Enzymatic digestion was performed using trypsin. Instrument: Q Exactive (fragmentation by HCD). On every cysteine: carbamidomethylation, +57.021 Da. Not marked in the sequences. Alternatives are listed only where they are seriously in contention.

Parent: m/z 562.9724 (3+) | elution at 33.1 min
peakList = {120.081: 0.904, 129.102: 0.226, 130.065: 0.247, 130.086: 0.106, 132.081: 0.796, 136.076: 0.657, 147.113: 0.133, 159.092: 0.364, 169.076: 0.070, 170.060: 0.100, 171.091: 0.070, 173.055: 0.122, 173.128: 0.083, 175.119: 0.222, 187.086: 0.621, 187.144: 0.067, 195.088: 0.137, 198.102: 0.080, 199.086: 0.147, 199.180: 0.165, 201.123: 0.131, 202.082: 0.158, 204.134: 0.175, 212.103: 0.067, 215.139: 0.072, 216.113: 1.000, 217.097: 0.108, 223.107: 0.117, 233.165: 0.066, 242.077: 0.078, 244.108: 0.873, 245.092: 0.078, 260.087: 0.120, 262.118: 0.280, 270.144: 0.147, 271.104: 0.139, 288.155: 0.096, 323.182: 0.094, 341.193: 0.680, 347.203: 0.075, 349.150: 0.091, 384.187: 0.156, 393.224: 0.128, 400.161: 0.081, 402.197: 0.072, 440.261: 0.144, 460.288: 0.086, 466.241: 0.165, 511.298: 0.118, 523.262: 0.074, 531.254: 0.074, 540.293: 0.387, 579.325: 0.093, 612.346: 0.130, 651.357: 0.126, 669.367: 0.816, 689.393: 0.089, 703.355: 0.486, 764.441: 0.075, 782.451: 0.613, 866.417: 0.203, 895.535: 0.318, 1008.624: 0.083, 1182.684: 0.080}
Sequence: GWFNSSLIIGTAVHGK (99%)
Modifications: none
Chemical formula: C78H119N21O21
Calculated mass: 1685.8889 Da
Mass error: +3.8 ppm
Backbone bonds with an ion: 12 of 15
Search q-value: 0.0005
Protein: Isoleucine--tRNA ligase (ileS, A0AAW4MQJ0)
Residues: 561-576
Neutral mass: 1685.895 Da
Stretches of unproven order: G1-W2, F3-N4
Labelled peaks:
imm. F	120.08
y1-H2O	129.10
y1-NH3	130.09
y1	147.11
imm. W	159.09
int(SL-CO)	173.13
int(HG)	195.09
int(SL)	201.12
int(NS)	202.08
y2	204.13
a2	216.11
b2	244.11
int(FN)	262.12
int(SSL-H2O)	270.14
int(SSL)	288.16
y3-H2O	323.18
y3	341.19
int(FNS)	349.15
int(NSSL)	402.20
y4	440.26
y5	511.30
y6	612.35
y7-H2O	651.36
y7	669.37
y8-H2O	764.44
y8	782.45
y9	895.54
y10	1008.62
y12	1182.68